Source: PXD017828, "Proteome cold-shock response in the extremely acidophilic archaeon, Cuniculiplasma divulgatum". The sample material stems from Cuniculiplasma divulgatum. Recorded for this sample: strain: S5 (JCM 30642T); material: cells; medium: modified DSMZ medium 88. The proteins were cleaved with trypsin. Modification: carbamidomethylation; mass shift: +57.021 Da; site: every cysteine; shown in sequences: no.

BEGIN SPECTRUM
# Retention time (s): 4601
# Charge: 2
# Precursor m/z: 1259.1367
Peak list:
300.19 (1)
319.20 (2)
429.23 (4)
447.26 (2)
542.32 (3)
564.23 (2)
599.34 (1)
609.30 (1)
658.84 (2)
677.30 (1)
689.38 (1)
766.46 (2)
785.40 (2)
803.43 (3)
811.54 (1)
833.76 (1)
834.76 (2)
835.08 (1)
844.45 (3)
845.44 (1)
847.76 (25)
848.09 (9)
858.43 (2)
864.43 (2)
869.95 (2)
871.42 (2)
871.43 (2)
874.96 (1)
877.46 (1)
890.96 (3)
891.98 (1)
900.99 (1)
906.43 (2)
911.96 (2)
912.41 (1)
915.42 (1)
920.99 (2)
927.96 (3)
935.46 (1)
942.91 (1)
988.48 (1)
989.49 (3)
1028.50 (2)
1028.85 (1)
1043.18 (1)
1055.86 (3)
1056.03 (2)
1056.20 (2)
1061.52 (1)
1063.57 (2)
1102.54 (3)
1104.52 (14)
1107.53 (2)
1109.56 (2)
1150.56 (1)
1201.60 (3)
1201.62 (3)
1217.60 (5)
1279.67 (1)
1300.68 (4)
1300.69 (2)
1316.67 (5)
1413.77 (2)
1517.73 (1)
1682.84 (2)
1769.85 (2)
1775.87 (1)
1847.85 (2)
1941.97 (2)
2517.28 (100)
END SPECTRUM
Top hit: SVLELGGSDPFVVLDDANLEQTAK (0.99)
Modifications: none
Chemical formula: C110H177N27O40
Calculated monoisotopic mass: 2516.2646 Da
Precursor mass error: -2.3 ppm
Explained intensity: 60%
Cleavages seen: 15 of 23
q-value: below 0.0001
Observed mass: 2516.259 Da
Order not fixed by the main ion series: S1-L3, G7-D9, P10-F11, D16-A17, T22-K24
Ion assignments: 319.20 (y(3)) | 447.26 (y(4)) | 689.38 (y(6)) | 803.43 (y(7)) | 989.49 (y(9)) | 1104.52 (y(10)) | 1217.60 (y(11)) | 1316.67 (y(12)) | 658.84 (y(12)(2+)) | 988.48 (y(19)(2+)) | 1109.56 (y(21)(2+)) | 300.19 (b(3)) | 429.23 (b(4)) | 542.32 (b(5)) | 599.34 (b(6)) | 858.43 (b(9)) | 1102.54 (b(11)) | 1201.60 (b(12)) | 1300.68 (b(13)) | 1413.77 (b(14)) | 1941.97 (b(19)) | 2517.28 (precursor)